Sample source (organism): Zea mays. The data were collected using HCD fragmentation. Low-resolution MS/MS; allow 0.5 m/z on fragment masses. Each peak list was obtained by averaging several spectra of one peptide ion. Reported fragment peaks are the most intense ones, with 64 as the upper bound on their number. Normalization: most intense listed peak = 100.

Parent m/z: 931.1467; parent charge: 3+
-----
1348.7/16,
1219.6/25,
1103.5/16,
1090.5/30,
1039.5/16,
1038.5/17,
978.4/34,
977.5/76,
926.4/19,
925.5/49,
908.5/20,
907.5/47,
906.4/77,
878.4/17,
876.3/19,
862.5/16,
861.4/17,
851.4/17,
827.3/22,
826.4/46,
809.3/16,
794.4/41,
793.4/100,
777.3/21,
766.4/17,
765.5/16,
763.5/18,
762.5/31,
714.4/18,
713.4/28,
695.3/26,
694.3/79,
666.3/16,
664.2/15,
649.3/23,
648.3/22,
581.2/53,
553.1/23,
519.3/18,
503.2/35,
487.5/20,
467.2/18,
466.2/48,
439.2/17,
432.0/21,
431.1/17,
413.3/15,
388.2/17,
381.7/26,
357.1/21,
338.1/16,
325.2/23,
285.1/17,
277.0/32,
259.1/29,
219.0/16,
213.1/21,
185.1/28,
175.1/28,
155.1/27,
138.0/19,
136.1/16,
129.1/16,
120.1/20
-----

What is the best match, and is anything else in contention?
AM(+15.99)GLNPIIVLEM(+15.99)EEELAIVLDQYR (confidence 99%)

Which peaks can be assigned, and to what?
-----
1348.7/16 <y11>,
1219.6/25 <y10>,
1103.5/16 <none>,
1090.5/30 <y9>,
1039.5/16 <none>,
1038.5/17 <b10>,
978.4/34 <y8 13C>,
977.5/76 <y8>,
926.4/19 <b9 13C>,
925.5/49 <b9>,
908.5/20 <none>,
907.5/47 <y7 13C>,
906.4/77 <y7>,
878.4/17 <none>,
876.3/19 <none>,
862.5/16 <none>,
861.4/17 <none>,
851.4/17 <b15 2+>,
827.3/22 <b8 13C>,
826.4/46 <b8>,
809.3/16 <b8-NH3>,
794.4/41 <y6 13C>,
793.4/100 <y6>,
777.3/21 <none>,
766.4/17 <none>,
765.5/16 <none>,
763.5/18 <none>,
762.5/31 <none>,
714.4/18 <none>,
713.4/28 <b13-H2O 2+ or b7>,
695.3/26 <none>,
694.3/79 <y5>,
666.3/16 <none>,
664.2/15 <none>,
649.3/23 <none>,
648.3/22 <none>,
581.2/53 <y4>,
553.1/23 <none>,
519.3/18 <none>,
503.2/35 <b5>,
487.5/20 <none>,
467.2/18 <y3 13C>,
466.2/48 <y3>,
439.2/17 <none>,
432.0/21 <none>,
431.1/17 <none>,
413.3/15 <none>,
388.2/17 <none>,
381.7/26 <none>,
357.1/21 <none>,
338.1/16 <y2>,
325.2/23 <none>,
285.1/17 <none>,
277.0/32 <none>,
259.1/29 <none>,
219.0/16 <b2>,
213.1/21 <none>,
185.1/28 <none>,
175.1/28 <y1>,
155.1/27 <none>,
138.0/19 <none>,
136.1/16 <immonium Y>,
129.1/16 <none>,
120.1/20 <none>
-----

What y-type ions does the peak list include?
y1, y2, y3, y4, y5, y6, y7, y8, y9, y10 and y11.

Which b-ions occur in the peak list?
b2, b5, b8, b9, b10 and b15.

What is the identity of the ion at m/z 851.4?
The ion at m/z 851.4 is b15 2+, corresponding to the first 15 residues (AMGLNPIIVLEMEEE), charge 2+.